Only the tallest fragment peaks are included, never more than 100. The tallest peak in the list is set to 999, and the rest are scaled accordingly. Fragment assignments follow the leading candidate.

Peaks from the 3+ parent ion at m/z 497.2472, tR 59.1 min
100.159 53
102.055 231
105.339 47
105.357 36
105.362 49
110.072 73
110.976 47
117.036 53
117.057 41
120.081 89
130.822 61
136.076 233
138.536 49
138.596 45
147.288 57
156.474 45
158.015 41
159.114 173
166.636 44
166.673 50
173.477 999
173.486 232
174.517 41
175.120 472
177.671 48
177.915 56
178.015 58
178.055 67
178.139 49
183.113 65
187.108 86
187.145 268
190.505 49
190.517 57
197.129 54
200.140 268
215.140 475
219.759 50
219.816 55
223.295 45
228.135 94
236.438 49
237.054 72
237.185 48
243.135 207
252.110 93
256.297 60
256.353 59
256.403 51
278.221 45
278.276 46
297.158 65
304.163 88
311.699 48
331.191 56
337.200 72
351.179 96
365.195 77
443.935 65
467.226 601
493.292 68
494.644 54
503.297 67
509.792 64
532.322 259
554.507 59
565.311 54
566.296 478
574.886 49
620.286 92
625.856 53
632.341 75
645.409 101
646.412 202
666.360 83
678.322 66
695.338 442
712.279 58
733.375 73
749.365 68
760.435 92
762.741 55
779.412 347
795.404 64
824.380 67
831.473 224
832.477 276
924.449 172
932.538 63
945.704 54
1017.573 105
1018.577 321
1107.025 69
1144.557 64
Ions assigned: 175.12 is y1; 304.16 is y2; 467.23 is y3; 566.30 is y4; 695.34 is y5; 824.38 is y6; 351.18 is b4; 565.31 is b6; 666.36 is b7; 795.40 is b8; 924.45 is b9; 252.11 is internal GGH; 365.20 is internal GGHL; 102.06 is imm E; 110.07 is imm H; 136.08 is imm Y
Ranked matches:
  VGGHLTTEEVYER, 99%
Formula: C64H100N18O23; Matched intensity: 29%; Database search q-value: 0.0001; Stretches of unproven order: V1-H4, L5-T6
Another precursor seems to contribute: LENISVADLGTAKR (3+), giving 243.14 is b2; 532.32 is y5; 645.41 is y6; 760.44 is y7; 831.47 is y8; 1017.57 is y10

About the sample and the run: The sample analysed here came from Nitratidesulfovibrio vulgaris str. Hildenborough. The study examines how the sulfonamide antibiotic sulfamethoxazole (SMX) affects the physiology and proteome of the sulfate-reducing bacterium Nitratidesulfovibrio vulgaris Hildenborough, which transforms SMX anaerobically. Triplicate cultures grown on hydrogen plus acetate with sulfate, with or without 100 µM SMX, and SMX cultures grown with lactate and sulfate were harvested in stationary phase for label-free shotgun proteomics. Sample conditions: strain: Hildenborough DSM 644; material: whole cell pellet; treatment: no sulfamethoxazole; dose: 0 µM; medium: hydrogen, acetate, sulfate; time: day 31, late stationary phase; extract: tryptic digest of crude extract. The peptides come from proteins digested with trypsin. Tandem mass spectra were obtained on Orbitrap Fusion by means of HCD fragmentation.